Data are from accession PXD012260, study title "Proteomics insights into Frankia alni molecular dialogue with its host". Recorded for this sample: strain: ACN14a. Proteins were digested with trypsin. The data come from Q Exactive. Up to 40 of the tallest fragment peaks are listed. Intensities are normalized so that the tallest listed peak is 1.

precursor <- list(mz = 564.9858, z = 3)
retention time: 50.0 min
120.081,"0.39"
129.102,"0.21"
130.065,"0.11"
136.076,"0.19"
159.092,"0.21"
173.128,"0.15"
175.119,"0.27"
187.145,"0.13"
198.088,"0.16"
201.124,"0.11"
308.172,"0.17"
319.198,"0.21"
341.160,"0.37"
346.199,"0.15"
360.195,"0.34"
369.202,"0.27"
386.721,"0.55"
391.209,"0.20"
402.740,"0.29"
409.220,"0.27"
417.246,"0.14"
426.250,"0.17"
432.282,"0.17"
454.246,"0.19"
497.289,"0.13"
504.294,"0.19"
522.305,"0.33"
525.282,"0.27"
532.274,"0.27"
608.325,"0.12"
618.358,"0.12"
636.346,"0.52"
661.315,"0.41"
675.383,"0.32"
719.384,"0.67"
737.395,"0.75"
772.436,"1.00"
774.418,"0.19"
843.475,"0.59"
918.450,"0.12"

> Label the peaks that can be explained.
y3 +ATK at 319.20; y4 +I at 432.28; y5 +W at 618.36; y6 +G at 675.38; y7 +P at 772.44; y7++ at 386.72; y8 +A at 843.48; b3 +HGI at 308.17; b4 +T at 409.22; b5 +I at 522.31; b6 +N at 636.35; b7 +T at 737.40; b7++ at 369.20; y1-H2O at 129.10; b4-H2O at 391.21; b5-H2O at 504.29; b7-H2O at 719.38; b7-H2O++ at 360.20; internal-PGW at 341.16; internal-PGWI at 454.25; internal-PGWIA at 525.28; immonium W at 159.09

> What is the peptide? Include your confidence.
HGITINTIAPGWIATK (0.99)
Probably mixed in: GKITVEFGSLEDLER, 3+, precursor 564.96. Ions: y1 at 175.12; y3 at 417.25; y4 at 532.27; y5 at 661.32; y8 at 918.45